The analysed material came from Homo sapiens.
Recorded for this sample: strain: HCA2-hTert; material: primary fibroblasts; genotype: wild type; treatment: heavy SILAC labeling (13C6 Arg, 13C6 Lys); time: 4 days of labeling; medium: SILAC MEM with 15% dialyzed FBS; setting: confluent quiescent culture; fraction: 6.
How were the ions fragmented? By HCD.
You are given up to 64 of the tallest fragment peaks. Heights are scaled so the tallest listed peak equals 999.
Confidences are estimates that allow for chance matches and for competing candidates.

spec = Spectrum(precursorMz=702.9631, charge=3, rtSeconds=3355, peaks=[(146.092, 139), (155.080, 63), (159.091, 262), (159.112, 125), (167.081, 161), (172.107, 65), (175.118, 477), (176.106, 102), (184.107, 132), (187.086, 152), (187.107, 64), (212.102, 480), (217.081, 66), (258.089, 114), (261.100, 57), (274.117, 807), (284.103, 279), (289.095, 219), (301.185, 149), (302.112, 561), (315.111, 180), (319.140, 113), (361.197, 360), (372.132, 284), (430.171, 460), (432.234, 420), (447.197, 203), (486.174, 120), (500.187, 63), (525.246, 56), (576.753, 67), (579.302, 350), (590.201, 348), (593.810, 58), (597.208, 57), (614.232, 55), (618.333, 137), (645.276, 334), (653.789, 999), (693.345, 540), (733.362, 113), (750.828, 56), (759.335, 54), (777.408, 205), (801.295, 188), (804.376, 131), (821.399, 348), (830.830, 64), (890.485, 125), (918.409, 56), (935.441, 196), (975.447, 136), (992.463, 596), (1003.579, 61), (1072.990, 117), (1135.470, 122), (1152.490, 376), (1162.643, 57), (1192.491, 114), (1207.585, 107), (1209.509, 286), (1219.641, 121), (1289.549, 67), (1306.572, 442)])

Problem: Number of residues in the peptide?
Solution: A total of 17 residues.

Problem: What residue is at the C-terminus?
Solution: Arginine, R.

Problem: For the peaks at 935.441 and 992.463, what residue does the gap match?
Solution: The step is 57.022; glycine (G) has residue mass 57.021 and matches it.

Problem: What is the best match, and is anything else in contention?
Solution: DWQC(+57.02)PNPGC(+57.02)GNQNFAWR (very high, 99%)

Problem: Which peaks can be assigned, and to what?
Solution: y11^2+ (653.789) | a2 (274.117) | y8 (992.463) | b2 (302.112) | y5 (693.345) | PN internal (212.102) | y1 (175.118) | b3 (430.171) | y11 (1306.572) | y3 (432.234) | y9 (1152.490) | y2 (361.197) | y4 (579.302) | b4 (590.201) | y6 (821.399) | y11-NH3^2+ (645.276) | y10 (1209.509) | C(+57.02)PN internal (372.132) | b2-H2O (284.103) | immonium W (159.091) | QC(+57.02) internal (289.095) | y7 (935.441) | b6 (801.295) | PGC(+57.02) internal (315.111) | y8-NH3 (975.447) | PN-CO internal (184.107) | y6-NH3 (804.376) | y9-NH3 (1135.470) | PGC(+57.02)GN internal (486.174) | C(+57.02)P internal (258.089) | y10-NH3 (1192.491) | y9^2+ (576.753) | y11-NH3 (1289.549) | y14-NH3^2+ (830.830) | QC(+57.02)PN internal (500.187) | PG internal (155.080) | QC(+57.02)-CO internal (261.100) | y13-NH3^2+ (750.828) | PGC(+57.02)GNQ internal (614.232) | y13^2+ (759.335)

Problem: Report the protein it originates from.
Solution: RNA-binding protein EWS (EWSR1, Q01844), residues 521 to 537.

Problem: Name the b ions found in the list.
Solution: b2, b3, b4 and b6.

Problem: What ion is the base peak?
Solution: m/z 653.789 represents y11^2+, namely the last 11 residues (PGCGNQNFAWR), charge 2+.

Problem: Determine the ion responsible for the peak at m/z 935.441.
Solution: Peak at m/z 935.441, assigned y7: the last 7 residues (NQNFAWR), charge 1+.